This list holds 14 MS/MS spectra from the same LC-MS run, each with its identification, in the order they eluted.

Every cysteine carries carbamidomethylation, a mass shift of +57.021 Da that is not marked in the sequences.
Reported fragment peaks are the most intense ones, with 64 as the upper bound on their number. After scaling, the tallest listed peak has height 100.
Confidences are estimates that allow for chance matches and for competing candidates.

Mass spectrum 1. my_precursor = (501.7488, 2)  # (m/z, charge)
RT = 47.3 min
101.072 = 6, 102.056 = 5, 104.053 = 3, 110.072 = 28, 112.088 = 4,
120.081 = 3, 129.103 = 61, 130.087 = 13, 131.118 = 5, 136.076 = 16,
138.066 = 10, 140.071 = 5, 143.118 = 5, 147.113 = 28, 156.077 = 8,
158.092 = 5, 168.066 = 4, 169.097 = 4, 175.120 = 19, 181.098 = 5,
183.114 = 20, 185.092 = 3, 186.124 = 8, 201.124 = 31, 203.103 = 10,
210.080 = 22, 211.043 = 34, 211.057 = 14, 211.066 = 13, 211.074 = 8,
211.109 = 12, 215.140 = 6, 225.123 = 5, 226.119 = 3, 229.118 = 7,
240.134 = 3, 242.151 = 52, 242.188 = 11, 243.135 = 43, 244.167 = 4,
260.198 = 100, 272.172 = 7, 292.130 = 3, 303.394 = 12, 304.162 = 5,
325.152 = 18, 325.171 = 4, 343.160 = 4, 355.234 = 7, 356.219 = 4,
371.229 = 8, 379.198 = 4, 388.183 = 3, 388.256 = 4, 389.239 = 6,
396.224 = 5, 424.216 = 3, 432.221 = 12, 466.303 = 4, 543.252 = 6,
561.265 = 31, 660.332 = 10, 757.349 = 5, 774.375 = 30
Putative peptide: EVNVEQER
Certainty: 0.99
Mods: none; Molecular formula: C40H67N13O17; Protein's organism: Drosophila melanogaster; Measured neutral mass: 1001.483 Da; Stretches of unproven order: E1-V2
Explained peaks: [(101.072, "immonium Q"), (102.056, "a_1"), (112.088, "immonium R-NH3"), (158.092, "y_1-NH3"), (175.120, "y_1"), (201.124, "a_2"), (211.109, "b_2-H2O"), (229.118, "b_2"), (304.162, "y_2"), (325.152, "b_3-H2O"), (343.160, "b_3"), (424.216, "b_4-H2O"), (432.221, "y_3"), (543.252, "y_4-H2O"), (561.265, "y_4"), (660.332, "y_5"), (757.349, "y_6-NH3"), (774.375, "y_6")]

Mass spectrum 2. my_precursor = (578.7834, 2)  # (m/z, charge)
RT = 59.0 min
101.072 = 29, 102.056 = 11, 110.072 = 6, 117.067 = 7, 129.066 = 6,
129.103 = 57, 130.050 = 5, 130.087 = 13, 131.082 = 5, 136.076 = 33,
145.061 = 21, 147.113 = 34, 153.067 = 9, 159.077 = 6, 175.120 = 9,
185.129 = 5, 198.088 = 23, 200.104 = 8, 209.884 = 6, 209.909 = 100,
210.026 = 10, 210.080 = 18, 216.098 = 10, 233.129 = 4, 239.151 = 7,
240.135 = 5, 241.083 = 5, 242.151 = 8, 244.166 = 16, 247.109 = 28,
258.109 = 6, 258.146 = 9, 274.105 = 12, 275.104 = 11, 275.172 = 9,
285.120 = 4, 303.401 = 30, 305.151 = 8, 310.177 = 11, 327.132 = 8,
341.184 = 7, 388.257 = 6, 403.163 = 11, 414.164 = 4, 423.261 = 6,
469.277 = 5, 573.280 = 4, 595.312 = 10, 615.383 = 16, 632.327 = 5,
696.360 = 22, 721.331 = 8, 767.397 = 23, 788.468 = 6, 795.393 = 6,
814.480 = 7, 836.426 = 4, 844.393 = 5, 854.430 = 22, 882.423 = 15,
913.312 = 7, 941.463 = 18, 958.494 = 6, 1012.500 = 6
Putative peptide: GSASSATGDLYK
Certainty: 0.99
Mods: none; Molecular formula: C48H77N13O20; Protein's organism: Drosophila melanogaster; Measured neutral mass: 1155.552 Da; Stretches of unproven order: G1-S2, G8-D9
Explained peaks: [(117.067, "a_2"), (129.103, "y_1-H2O"), (130.087, "y_1-NH3"), (136.076, "immonium Y"), (145.061, "b_2"), (147.113, "y_1"), (198.088, "b_3-H2O"), (216.098, "b_3"), (285.120, "b_4-H2O"), (310.177, "y_2"), (423.261, "y_3"), (595.312, "y_5"), (696.360, "y_6"), (767.397, "y_7"), (836.426, "y_8-H2O"), (854.430, "y_8"), (941.463, "y_9"), (1012.500, "y_10")]
Further peaks fit a co-eluting peptide: SGESYEDLQK/2 at m/z 578.26, with b_3 274.105, y_2 275.172, y_3 388.257, y_5 632.327, y_6 795.393, y_7 882.423

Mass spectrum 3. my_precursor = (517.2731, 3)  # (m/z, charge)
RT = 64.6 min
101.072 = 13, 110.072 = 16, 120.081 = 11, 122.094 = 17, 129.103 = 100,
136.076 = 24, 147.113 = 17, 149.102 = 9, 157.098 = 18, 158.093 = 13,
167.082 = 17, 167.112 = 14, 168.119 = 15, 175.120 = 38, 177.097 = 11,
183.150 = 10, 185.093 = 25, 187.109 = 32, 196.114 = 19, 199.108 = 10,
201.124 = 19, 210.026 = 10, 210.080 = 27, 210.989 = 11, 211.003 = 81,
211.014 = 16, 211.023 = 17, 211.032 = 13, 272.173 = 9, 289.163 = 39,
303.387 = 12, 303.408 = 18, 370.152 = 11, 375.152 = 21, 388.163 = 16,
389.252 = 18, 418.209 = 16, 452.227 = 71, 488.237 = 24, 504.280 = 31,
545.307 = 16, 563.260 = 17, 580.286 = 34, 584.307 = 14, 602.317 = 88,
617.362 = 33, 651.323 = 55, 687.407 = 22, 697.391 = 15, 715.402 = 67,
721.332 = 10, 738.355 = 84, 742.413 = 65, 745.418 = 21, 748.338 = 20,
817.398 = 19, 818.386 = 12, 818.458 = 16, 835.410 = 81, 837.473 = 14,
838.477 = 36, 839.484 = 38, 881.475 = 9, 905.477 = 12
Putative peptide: KVTGTDIPSAQYGGR
Certainty: 0.99
Mods: none; Molecular formula: C66H108N20O23; Protein's organism: Drosophila melanogaster; Measured neutral mass: 1548.797 Da; Stretches of unproven order: K1-D6
Explained peaks: [(101.072, "immonium Q"), (136.076, "immonium Y"), (157.098, "int(PS-CO)"), (158.093, "y_1-NH3"), (167.082, "int(PS-H2O)"), (175.120, "y_1"), (185.093, "int(PS)"), (201.124, "int(VT)"), (289.163, "y_3"), (375.152, "int(TGTD)"), (418.209, "y_8++"), (452.227, "y_4"), (563.260, "y_5-NH3"), (580.286, "y_5"), (584.307, "b_6-H2O"), (602.317, "b_6"), (651.323, "y_6"), (687.407, "a_7"), (697.391, "b_7-H2O"), (715.402, "b_7"), (721.332, "y_7-NH3"), (738.355, "y_7"), (817.398, "y_8-H2O"), (818.386, "y_8-NH3"), (835.410, "y_8"), (881.475, "b_9-H2O")]

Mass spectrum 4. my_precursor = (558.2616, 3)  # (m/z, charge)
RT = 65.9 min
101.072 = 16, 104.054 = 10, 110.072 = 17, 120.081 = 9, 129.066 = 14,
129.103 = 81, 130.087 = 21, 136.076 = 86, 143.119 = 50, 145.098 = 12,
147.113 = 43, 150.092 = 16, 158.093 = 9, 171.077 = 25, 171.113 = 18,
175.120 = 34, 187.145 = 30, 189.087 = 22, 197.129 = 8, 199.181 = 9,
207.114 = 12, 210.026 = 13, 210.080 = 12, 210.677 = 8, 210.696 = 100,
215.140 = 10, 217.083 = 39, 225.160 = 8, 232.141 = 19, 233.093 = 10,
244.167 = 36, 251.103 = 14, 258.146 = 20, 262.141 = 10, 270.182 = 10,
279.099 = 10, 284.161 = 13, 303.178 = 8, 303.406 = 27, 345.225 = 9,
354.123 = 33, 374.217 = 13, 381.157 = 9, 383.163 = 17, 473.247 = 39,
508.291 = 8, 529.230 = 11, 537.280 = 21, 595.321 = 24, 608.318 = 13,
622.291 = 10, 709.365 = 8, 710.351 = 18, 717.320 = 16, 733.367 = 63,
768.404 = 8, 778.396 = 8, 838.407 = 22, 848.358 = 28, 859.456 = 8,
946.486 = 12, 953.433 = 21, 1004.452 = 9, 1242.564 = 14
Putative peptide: TDTLTDEEHQQLDK
Certainty: 0.90
Mods: none; Molecular formula: C68H109N19O30; Protein's organism: Drosophila melanogaster; Measured neutral mass: 1671.763 Da; Stretches of unproven order: T1-D2, T3-L4, T5-E8, H9-L12
Explained peaks: [(101.072, "immonium Q"), (110.072, "immonium H"), (129.103, "y_1-H2O"), (130.087, "y_1-NH3"), (147.113, "y_1"), (189.087, "a_2"), (217.083, "b_2"), (262.141, "y_2"), (768.404, "y_6"), (1242.564, "y_10")]

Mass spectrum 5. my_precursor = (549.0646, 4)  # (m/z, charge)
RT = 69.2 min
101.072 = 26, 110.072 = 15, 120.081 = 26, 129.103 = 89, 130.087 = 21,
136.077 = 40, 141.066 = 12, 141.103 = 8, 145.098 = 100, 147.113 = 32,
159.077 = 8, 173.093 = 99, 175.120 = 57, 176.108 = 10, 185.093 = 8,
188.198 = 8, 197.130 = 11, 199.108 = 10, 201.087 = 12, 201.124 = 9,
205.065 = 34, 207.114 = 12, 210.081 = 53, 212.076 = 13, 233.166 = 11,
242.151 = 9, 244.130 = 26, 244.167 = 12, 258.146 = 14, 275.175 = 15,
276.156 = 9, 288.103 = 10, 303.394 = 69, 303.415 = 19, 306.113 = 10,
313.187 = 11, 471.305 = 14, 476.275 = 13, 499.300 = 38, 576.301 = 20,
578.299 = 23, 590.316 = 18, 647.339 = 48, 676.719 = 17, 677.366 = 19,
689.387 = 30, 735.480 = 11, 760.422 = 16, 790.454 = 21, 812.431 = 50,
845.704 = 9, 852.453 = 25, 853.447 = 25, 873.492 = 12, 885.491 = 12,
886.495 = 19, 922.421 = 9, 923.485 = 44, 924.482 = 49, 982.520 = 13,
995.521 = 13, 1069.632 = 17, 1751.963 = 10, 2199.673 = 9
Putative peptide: LRGATPTDPSKPVLLAGDKEK
Certainty: 0.90
Mods: none; Molecular formula: C96H165N27O31; Measured neutral mass: 2192.229 Da; Stretches of unproven order: L1-T5, P6-D8, P9-K11, P12-L14, G17-K19
Explained peaks: [(129.103, "y_1-H2O"), (130.087, "y_1-NH3"), (147.113, "y_1"), (242.151, "int(LAG)"), (258.146, "y_2-H2O"), (276.156, "y_2"), (313.187, "int(PSK)"), (471.305, "a_5"), (499.300, "b_5"), (576.301, "y_5"), (647.339, "y_6"), (760.422, "y_7"), (812.431, "b_8"), (886.495, "b_18-H2O++"), (1069.632, "y_10")]

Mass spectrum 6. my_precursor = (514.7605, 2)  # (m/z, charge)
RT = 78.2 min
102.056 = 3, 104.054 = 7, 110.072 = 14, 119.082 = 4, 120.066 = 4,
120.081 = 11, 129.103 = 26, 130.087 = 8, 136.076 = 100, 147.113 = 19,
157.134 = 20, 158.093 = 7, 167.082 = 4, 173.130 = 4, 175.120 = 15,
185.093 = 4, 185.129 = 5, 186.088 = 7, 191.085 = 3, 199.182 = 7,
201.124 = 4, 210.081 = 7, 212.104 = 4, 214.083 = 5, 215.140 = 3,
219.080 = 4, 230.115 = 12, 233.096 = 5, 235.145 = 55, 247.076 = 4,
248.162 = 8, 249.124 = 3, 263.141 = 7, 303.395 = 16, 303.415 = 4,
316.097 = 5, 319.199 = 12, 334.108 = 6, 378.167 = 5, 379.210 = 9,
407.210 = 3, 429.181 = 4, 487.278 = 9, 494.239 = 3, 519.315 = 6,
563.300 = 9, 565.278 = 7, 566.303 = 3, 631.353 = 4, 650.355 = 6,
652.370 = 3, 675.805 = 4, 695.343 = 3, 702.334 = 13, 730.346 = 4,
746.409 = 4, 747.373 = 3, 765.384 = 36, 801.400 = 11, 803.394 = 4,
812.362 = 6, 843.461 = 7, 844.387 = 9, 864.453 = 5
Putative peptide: YVDMSIATK via the M+1 peak
Certainty: 0.90
Mods: none; Molecular formula: C45H74N10O15S; Measured neutral mass: 1027.506 Da (M+1 peak); Stretches of unproven order: S5-I6
Explained peaks: [(104.054, "immonium M"), (129.103, "y_1-H2O"), (130.087, "y_1-NH3"), (136.076, "immonium Y"), (147.113, "y_1"), (157.134, "int(IA-CO)"), (173.130, "int(SI-CO)"), (185.129, "int(IA)"), (191.085, "int(MS-CO)"), (201.124, "int(SI)"), (219.080, "int(MS)"), (235.145, "a_2"), (247.076, "int(DM)"), (248.162, "y_2"), (263.141, "b_2"), (316.097, "int(DMS-H2O)"), (319.199, "y_3"), (334.108, "int(DMS)"), (378.167, "b_3"), (519.315, "y_5"), (650.355, "y_6"), (747.373, "y_7-H2O"), (765.384, "y_7"), (864.453, "y_8")]

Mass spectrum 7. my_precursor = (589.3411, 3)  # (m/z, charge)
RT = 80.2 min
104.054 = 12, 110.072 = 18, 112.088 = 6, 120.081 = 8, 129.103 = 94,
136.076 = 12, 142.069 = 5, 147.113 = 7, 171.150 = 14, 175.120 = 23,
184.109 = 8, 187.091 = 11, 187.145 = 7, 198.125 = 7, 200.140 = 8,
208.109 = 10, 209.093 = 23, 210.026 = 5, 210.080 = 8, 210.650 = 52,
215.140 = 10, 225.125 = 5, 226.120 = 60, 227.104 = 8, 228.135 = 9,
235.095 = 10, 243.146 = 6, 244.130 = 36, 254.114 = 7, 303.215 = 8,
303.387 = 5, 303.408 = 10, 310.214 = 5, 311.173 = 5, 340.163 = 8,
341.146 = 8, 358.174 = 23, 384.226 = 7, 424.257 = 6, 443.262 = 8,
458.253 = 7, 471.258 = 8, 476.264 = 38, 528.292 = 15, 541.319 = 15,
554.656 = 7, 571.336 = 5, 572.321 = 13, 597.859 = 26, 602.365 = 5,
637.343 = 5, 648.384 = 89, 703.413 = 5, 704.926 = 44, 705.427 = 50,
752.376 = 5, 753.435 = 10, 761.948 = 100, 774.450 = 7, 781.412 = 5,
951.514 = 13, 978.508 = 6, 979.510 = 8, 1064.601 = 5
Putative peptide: DKNITLIGINRPQQR
Certainty: 0.99
Mods: none; Molecular formula: C75H132N26O23; Protein's organism: Drosophila melanogaster; Measured neutral mass: 1765.001 Da; Stretches of unproven order: D1-K2, I7-R11, P12-Q14
Explained peaks: [(112.088, "immonium R-NH3"), (175.120, "y_1"), (187.145, "int(IT-CO)"), (200.140, "int(NI-CO)"), (215.140, "int(IT)"), (226.120, "b_2-H2O"), (227.104, "b_2-NH3"), (228.135, "int(NI)"), (243.146, "int(KN)"), (244.130, "b_2"), (340.163, "b_3-H2O"), (341.146, "b_3-NH3"), (358.174, "b_3"), (443.262, "a_4"), (471.258, "b_4"), (476.264, "y_8-NH3++"), (528.292, "y_4"), (541.319, "y_9++"), (597.859, "y_10++"), (648.384, "y_11++"), (704.926, "y_12++"), (705.427, "y_12++ iso1"), (753.435, "y_13-NH3++"), (761.948, "y_13++"), (781.412, "y_6-NH3"), (951.514, "y_8-NH3")]

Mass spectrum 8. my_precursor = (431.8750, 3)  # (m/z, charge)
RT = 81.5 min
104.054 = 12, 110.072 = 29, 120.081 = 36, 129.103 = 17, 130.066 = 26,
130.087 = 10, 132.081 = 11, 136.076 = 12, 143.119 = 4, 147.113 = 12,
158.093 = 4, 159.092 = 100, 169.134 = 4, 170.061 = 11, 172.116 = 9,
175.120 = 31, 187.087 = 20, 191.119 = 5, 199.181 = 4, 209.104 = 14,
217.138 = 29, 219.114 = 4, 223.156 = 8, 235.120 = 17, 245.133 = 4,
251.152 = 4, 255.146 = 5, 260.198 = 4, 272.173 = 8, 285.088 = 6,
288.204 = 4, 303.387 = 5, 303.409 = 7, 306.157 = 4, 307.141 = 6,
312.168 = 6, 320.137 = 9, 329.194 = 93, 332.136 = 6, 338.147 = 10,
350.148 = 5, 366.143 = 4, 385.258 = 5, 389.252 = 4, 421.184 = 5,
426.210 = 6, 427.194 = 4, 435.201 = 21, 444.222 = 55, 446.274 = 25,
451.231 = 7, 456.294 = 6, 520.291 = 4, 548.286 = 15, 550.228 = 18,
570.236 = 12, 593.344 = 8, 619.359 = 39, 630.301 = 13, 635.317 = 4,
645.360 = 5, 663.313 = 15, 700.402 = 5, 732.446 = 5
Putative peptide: MTHAEMFGTIR
Certainty: 0.95
Mods: none; Molecular formula: C55H88N16O16S2; Protein's organism: Drosophila melanogaster; Measured neutral mass: 1292.603 Da; Stretches of unproven order: M1-E5
Explained peaks: [(104.054, "immonium M"), (110.072, "immonium H"), (120.081, "immonium F"), (158.093, "y_1-NH3"), (175.120, "y_1"), (288.204, "y_2"), (389.252, "y_3"), (446.274, "y_4"), (570.236, "b_5"), (593.344, "y_5")]
Further peaks fit a co-eluting peptide: DPHAELWDGPR/3 at m/z 431.54, with y_2 272.173, y_3 329.194, b_3 350.148, b_4 421.184, y_4 444.222, b_5 550.228, y_5 630.301, b_6 663.313

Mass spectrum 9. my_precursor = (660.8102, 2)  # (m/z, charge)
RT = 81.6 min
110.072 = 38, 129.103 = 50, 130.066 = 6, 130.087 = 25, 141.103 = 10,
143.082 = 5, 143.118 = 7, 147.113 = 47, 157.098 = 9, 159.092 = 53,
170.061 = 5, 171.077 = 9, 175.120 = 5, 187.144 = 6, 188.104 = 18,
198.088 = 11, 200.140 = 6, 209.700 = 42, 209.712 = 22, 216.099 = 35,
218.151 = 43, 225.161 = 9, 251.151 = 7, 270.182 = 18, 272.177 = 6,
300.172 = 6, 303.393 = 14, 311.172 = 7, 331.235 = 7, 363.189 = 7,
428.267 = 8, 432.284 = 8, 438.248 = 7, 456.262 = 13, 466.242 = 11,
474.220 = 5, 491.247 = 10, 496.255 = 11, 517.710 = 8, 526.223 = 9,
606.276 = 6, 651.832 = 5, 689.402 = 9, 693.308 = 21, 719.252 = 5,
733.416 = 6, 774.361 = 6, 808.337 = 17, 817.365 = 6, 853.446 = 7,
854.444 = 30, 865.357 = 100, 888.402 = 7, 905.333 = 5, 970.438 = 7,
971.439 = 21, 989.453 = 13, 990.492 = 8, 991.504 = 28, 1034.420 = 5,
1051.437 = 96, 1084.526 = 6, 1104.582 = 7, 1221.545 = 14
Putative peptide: VGIWGDSDQTDK
Certainty: 0.99
Mods: none; Molecular formula: C56H85N15O22; Protein's organism: Drosophila melanogaster; Measured neutral mass: 1319.606 Da; Stretches of unproven order: T10-D11
Explained peaks: [(129.103, "a_2"), (130.087, "y_1-NH3"), (147.113, "y_1"), (157.098, "b_2"), (159.092, "immonium W"), (270.182, "b_3"), (272.177, "int(IW-CO)"), (300.172, "int(IW)"), (363.189, "y_3"), (428.267, "a_4"), (438.248, "b_4-H2O"), (456.262, "b_4"), (474.220, "y_4-NH3"), (491.247, "y_4"), (517.710, "y_9-NH3++"), (526.223, "y_9++"), (606.276, "y_5"), (693.308, "y_6"), (808.337, "y_7"), (865.357, "y_8"), (1034.420, "y_9-NH3"), (1051.437, "y_9"), (1221.545, "y_11")]

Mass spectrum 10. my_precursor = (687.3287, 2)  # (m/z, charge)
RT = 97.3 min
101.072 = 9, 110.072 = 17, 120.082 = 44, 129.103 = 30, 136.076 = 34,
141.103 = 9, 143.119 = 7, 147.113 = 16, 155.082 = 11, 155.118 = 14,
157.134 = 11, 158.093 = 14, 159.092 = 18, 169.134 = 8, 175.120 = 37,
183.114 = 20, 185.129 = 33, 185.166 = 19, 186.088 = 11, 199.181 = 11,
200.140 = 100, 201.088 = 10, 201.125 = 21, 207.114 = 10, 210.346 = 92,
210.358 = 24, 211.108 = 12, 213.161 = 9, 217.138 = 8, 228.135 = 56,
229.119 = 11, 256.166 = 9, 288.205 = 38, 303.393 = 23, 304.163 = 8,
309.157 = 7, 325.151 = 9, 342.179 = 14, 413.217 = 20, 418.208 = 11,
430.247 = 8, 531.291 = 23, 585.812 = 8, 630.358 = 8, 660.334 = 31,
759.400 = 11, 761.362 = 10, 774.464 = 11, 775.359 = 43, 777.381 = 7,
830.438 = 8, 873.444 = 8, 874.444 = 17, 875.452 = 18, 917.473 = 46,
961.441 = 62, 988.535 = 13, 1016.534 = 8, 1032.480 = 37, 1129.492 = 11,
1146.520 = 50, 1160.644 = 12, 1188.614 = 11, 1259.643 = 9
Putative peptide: NLNAWDEINER
Certainty: 0.99
Mods: none; Molecular formula: C58H88N18O21; Protein's organism: Drosophila melanogaster; Measured neutral mass: 1372.643 Da; Stretches of unproven order: N1-L2
Explained peaks: [(158.093, "y_1-NH3"), (159.092, "immonium W"), (175.120, "y_1"), (186.088, "int(NA)"), (200.140, "a_2"), (211.108, "b_2-NH3"), (228.135, "b_2"), (304.163, "y_2"), (325.151, "b_3-NH3"), (342.179, "b_3"), (413.217, "b_4"), (418.208, "y_3"), (531.291, "y_4"), (660.334, "y_5"), (775.359, "y_6"), (961.441, "y_7"), (1032.480, "y_8"), (1129.492, "y_9-NH3"), (1146.520, "y_9")]
Further peaks fit a co-eluting peptide: FGPGVSAEVGADLR/2 at m/z 687.86, with y_2 288.205, y_6 630.358, y_7 759.400, y_8 830.438, y_9 917.473

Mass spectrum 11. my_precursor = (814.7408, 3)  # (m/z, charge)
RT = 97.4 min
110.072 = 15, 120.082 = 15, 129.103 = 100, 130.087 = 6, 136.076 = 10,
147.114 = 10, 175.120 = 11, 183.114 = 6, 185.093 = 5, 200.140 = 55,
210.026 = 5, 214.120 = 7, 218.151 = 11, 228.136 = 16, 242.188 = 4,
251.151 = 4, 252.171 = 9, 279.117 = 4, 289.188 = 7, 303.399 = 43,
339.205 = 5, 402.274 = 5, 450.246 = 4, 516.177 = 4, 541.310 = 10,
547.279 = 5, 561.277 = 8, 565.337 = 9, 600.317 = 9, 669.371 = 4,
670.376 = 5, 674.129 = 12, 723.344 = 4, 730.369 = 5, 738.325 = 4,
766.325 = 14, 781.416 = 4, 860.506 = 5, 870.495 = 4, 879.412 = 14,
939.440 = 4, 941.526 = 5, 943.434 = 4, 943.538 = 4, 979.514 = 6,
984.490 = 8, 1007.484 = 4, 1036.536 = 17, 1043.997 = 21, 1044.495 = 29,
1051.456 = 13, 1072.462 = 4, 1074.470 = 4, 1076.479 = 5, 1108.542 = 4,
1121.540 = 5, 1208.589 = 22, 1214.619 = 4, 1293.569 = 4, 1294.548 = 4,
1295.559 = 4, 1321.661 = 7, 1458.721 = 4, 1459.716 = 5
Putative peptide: NLKPEECLHIGDGPTTDYLAAK
Certainty: 0.99
Mods: only the fixed ones; Molecular formula: C106H168N28O36S; Protein's organism: Drosophila melanogaster; Measured neutral mass: 2441.201 Da; Stretches of unproven order: N1-L2, P4-L8, G11-D12, P14-T15, T16-D17
Explained peaks: [(110.072, "immonium H"), (129.103, "y_1-H2O"), (130.087, "y_1-NH3"), (136.076, "immonium Y"), (147.114, "y_1"), (200.140, "a_2"), (218.151, "y_2"), (228.136, "b_2"), (289.188, "y_3"), (339.205, "b_3-NH3"), (402.274, "y_4"), (516.177, "int(PEEC)"), (561.277, "b_9++"), (565.337, "y_5"), (723.344, "b_13-H2O++"), (766.325, "int(PEECLH)"), (781.416, "y_7"), (939.440, "b_17++"), (979.514, "y_9"), (984.490, "b_8"), (1036.536, "y_10"), (1043.997, "y_19++"), (1044.495, "y_19++ iso1"), (1121.540, "b_9"), (1208.589, "y_12"), (1321.661, "y_13"), (1458.721, "y_14"), (1459.716, "y_14 iso1")]

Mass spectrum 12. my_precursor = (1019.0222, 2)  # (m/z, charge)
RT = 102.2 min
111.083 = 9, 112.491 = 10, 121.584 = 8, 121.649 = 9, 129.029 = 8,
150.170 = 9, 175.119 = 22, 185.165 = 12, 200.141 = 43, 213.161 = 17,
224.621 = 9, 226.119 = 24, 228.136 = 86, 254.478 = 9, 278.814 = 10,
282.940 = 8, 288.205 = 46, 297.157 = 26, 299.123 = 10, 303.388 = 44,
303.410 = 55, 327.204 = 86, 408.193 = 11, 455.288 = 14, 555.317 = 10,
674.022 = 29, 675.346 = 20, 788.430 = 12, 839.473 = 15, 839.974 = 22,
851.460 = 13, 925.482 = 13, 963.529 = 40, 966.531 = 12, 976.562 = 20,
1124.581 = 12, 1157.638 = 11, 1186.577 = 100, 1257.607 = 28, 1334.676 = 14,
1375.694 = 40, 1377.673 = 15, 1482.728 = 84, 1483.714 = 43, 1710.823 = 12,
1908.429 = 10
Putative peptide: NLVLDPQAPEAQEAASDIR
Certainty: 0.90
Mods: none; Molecular formula: C86H141N25O32; Protein's organism: Drosophila melanogaster; Measured neutral mass: 2036.030 Da; Stretches of unproven order: N1-L2, L4-D5, P6-Q7, P9-D17
Explained peaks: [(175.119, "y_1"), (185.165, "int(LV-CO)"), (200.141, "a_2"), (213.161, "int(LV)"), (226.119, "int(PQ)"), (228.136, "b_2"), (288.205, "y_2"), (297.157, "int(PQA)"), (327.204, "b_3"), (555.317, "b_5"), (851.460, "b_8"), (1186.577, "y_11"), (1257.607, "y_12"), (1482.728, "y_14"), (1710.823, "y_16")]

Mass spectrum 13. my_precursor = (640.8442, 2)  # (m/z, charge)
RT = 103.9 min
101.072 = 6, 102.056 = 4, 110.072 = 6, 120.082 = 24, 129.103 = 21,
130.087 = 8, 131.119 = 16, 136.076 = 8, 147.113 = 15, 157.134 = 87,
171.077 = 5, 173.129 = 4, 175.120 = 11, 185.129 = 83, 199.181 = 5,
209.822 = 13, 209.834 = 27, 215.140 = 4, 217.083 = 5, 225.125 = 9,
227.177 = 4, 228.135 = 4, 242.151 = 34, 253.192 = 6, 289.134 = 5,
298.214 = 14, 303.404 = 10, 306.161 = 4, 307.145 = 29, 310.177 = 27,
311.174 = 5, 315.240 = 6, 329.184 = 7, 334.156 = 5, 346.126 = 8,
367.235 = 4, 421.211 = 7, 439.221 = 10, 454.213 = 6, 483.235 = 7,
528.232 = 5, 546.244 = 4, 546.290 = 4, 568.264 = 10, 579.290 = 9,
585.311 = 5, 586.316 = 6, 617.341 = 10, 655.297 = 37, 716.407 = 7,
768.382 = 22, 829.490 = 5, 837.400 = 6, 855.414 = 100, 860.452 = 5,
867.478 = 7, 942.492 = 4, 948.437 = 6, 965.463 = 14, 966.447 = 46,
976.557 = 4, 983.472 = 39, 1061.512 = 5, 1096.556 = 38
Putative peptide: ALLQSLSEEYK
Certainty: 0.99
Mods: none; Molecular formula: C57H93N13O20; Protein's organism: Drosophila melanogaster; Measured neutral mass: 1279.674 Da; Stretches of unproven order: A1-L2
Explained peaks: [(101.072, "immonium Q"), (102.056, "immonium E"), (129.103, "y_1-H2O"), (130.087, "y_1-NH3"), (136.076, "immonium Y"), (147.113, "y_1"), (157.134, "a_2"), (185.129, "b_2"), (199.181, "int(LL-CO)"), (217.083, "int(SE)"), (227.177, "int(LL)"), (242.151, "int(LQ)"), (298.214, "b_3"), (310.177, "y_2"), (311.174, "int(LQS-H2O)"), (329.184, "int(LQS)"), (346.126, "int(SEE)"), (421.211, "y_3-H2O"), (439.221, "y_3"), (483.235, "y_8-H2O++"), (568.264, "y_4"), (655.297, "y_5"), (768.382, "y_6"), (837.400, "y_7-H2O"), (855.414, "y_7"), (965.463, "y_8-H2O"), (966.447, "y_8-NH3"), (983.472, "y_8"), (1096.556, "y_9")]

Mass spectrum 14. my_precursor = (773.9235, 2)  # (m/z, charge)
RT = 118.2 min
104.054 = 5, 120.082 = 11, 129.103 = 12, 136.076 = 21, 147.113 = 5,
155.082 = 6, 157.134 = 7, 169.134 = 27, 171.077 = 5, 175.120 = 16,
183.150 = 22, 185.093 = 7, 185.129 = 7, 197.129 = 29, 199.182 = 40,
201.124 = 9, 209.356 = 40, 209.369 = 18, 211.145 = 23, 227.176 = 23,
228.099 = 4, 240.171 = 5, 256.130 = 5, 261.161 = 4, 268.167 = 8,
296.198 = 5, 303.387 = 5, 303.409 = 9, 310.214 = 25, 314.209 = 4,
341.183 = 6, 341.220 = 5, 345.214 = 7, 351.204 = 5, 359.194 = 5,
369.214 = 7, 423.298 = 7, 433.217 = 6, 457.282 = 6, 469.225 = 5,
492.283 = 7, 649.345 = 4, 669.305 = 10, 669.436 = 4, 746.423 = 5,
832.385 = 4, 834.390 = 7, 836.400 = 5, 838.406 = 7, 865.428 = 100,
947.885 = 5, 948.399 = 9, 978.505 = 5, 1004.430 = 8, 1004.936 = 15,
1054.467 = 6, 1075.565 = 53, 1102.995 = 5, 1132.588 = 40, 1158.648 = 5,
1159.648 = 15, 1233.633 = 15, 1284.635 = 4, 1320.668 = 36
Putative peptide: ILSTGPIPVAEYMR
Certainty: 0.99
Mods: none; Molecular formula: C70H115N17O20S; Protein's organism: Drosophila melanogaster; Measured neutral mass: 1545.832 Da; Stretches of unproven order: P8-V9, A10-E11, Y12-M13
Explained peaks: [(104.054, "immonium M"), (136.076, "immonium Y"), (155.082, "int(GP)"), (169.134, "int(PV-CO)"), (175.120, "y_1"), (183.150, "int(PI-CO)"), (197.129, "int(PV)"), (199.182, "a_2"), (201.124, "int(LS)"), (211.145, "int(PI)"), (227.176, "b_2"), (256.130, "int(TGP)"), (268.167, "int(GPI)"), (296.198, "b_3-H2O"), (310.214, "int(IPV)"), (314.209, "b_3"), (359.194, "int(LSTG)"), (369.214, "int(TGPI)"), (433.217, "y_7++"), (469.225, "y_3"), (669.305, "y_5"), (865.428, "y_7"), (978.505, "y_8"), (1075.565, "y_9"), (1132.588, "y_10"), (1233.633, "y_11"), (1320.668, "y_12")]

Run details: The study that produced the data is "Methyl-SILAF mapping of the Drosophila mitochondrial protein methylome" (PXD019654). The specimen is from Drosophila melanogaster. enzyme=trypsin. Peptides were fragmented with HCD.